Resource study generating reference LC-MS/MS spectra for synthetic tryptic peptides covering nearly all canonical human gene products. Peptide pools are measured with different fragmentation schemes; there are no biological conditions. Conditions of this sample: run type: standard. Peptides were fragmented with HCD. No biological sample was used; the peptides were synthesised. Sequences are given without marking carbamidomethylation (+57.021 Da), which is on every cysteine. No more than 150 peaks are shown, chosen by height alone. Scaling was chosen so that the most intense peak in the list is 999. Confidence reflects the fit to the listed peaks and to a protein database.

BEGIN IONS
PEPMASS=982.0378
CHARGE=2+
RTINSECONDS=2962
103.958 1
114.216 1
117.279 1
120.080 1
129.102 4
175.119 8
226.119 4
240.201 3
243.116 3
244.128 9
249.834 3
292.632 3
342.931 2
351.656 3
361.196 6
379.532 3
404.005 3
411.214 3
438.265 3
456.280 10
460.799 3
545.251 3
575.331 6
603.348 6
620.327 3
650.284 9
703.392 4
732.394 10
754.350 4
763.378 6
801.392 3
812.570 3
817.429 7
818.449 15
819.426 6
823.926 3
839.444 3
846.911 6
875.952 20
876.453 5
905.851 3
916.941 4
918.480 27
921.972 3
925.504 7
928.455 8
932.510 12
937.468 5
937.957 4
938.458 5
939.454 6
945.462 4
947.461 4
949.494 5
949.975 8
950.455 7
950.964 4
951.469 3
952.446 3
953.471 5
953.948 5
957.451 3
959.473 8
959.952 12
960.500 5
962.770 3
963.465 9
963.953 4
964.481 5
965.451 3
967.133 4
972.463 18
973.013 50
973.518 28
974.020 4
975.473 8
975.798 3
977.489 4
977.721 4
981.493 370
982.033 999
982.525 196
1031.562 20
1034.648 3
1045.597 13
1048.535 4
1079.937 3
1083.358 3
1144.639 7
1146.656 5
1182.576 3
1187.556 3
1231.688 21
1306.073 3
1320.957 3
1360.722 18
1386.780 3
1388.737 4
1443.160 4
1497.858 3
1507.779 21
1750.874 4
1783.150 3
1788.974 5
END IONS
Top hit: IVDKFESLLTNQTLWR (prob. 0.99)
PTMs: none; Calculated mass: 1962.0575 Da; Measured neutral mass: 1962.061 Da
Interpreted peaks: 175.119: y1 | 361.196: y2 | 575.331: y4 | 703.392: y5 | 817.429: y6 | 918.480: y7 | 1031.562: y8 | 1144.639: y9 | 1231.688: y10 | 1360.722: y11 | 1507.779: y12 | 818.449: y13 2+ | 875.952: y14 2+ | 925.504: y15 2+ | 456.280: b4 | 603.348: b5 | 732.394: b6 | 819.426: b7 | 932.510: b8 | 1045.597: b9 | 1146.656: b10 | 1388.737: b12 | 1788.974: b15 | 438.265: b4-H2O | 973.013: prec-H2O 2+ | 982.033: prec 2+ | 244.128: internal-DK | 120.080: F immonium | 876.453: y14 2+ isotope | 973.518: prec-H2O 2+ isotope | 974.020: prec-H2O 2+ 2nd isotope